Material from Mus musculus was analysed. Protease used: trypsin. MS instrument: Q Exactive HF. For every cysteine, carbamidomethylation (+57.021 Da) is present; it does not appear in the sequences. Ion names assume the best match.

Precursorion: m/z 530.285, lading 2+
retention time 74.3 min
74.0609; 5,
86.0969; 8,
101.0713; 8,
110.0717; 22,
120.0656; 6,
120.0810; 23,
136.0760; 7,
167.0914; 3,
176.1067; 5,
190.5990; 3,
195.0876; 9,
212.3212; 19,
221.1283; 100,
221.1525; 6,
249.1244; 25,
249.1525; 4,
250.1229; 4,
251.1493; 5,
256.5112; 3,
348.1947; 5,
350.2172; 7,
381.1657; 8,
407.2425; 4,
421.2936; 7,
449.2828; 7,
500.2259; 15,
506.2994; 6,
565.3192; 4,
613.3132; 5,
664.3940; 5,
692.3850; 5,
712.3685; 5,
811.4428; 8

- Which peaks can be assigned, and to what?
  120.0656 -> y1, 500.2259 -> y4, 613.3132 -> y5, 712.3685 -> y6, 811.4428 -> y7, 249.1244 -> b2, 348.1947 -> b3, 74.0609 -> a1, 221.1283 -> a2, 167.0914 -> int HG-CO, 195.0876 -> int HG, 251.1493 -> int IH, 350.2172 -> int VIH, 381.1657 -> int HGW, 407.2425 -> int VIHG, 86.0969 -> immonium L/I, 110.0717 -> immonium H, 120.0810 -> immonium F

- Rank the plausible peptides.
    TFVVIHGWT (confidence 99%)

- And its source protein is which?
  Lipoprotein lipase (Lpl, P11152), residues 75 to 83.

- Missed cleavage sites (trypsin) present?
  There are none.